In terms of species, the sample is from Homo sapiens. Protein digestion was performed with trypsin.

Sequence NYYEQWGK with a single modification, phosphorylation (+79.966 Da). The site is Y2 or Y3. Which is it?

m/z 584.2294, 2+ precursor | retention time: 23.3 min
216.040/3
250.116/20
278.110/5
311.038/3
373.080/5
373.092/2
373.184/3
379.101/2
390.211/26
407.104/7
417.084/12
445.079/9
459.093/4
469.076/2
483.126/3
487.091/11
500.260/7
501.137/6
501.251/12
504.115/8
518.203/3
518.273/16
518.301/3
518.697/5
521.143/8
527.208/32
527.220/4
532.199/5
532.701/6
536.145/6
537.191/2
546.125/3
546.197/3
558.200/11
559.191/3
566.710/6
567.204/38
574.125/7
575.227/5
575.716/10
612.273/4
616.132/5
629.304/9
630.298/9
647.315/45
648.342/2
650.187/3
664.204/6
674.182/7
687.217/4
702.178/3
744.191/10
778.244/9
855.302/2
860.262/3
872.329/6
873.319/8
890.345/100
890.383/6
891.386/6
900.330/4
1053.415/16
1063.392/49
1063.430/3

Looking at b2+ at 278.110 and y6+ at 890.345, the match is with Y3, not with Y2. It is on Y3, making the peptide NYY(+79.97)EQWGK.

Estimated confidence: very strong, 99%
Ions assigned:
890.345 → y6+
647.315 → y5+
527.208 → y7++
390.211 → y3+
250.116 → a2+
518.273 → y4+
1053.415 → y7+
501.251 → y4-NH3+
575.716 → precursor-NH3++
629.304 → y5-H2O+
778.244 → b5+
521.143 → b3+
504.115 → b3-NH3+
873.319 → y6-NH3+
500.260 → y4-H2O+
536.145 → int(YY(+79.97)E)
872.329 → y6-H2O+
501.137 → int(Y(+79.97)EQ)
664.204 → int(YY(+79.97)EQ)
278.110 → b2+
575.227 → precursor-H2O++
373.080 → int(Y(+79.97)E)
518.697 → y7-NH3++
687.217 → int(Y(+79.97)EQW)
518.203 → y7-H2O++
650.187 → b4+
483.126 → int(Y(+79.97)EQ-H2O)
373.184 → y3-NH3+